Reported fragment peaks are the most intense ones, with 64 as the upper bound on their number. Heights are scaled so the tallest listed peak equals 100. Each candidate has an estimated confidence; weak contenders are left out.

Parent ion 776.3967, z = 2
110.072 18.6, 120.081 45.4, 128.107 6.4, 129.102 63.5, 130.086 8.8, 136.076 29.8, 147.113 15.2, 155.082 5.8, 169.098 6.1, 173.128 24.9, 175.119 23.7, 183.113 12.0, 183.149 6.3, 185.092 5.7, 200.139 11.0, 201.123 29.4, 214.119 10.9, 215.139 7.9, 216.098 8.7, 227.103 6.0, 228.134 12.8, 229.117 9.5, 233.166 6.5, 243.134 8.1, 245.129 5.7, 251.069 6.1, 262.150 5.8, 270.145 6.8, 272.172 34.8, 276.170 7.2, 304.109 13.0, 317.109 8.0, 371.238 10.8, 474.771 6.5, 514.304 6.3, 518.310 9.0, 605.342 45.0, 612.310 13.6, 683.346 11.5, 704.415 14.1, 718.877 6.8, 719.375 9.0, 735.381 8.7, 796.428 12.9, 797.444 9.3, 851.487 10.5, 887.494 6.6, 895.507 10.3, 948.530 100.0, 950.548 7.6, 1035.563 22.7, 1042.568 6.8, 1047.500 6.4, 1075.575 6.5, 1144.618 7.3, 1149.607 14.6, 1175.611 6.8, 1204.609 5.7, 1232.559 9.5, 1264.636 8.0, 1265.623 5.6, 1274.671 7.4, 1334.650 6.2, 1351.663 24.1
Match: VTSDNSPFVSFVPR
Probability: 0.99
Modified residues: none; Monoisotopic mass: 1550.7729 Da; Mass error: +3.8 ppm; Intensity explained: 52%; Bonds covered: 12 of 13; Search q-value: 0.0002; Measured neutral mass: 1550.779 Da; Residues the ladder does not order: V1-T2
Fragment matches: {"immonium F": 120.081, "a2": 173.128, "y1": 175.119, "b2-H2O": 183.113, "int(SP)": 185.092, "b2": 201.123, "int(PF)": 245.129, "b3-H2O": 270.145, "y2": 272.172, "int(SDN)": 317.109, "y3": 371.238, "y8²⁺": 474.771, "y4": 518.310, "y5": 605.342, "y6": 704.415, "y7": 851.487, "y8": 948.530, "y9": 1035.563, "y10": 1149.607, "y11": 1264.636, "y12-NH3": 1334.650, "y12": 1351.663}

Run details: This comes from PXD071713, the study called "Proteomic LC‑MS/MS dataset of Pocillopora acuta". The sample comes from Pocillopora acuta. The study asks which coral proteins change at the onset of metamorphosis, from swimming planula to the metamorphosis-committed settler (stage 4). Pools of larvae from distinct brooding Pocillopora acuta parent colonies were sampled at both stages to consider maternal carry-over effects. Sample details: material: whole larvae (pool of 10); time: planula larva. Proteins were digested with trypsin. These are HCD spectra acquired on Q Exactive HF.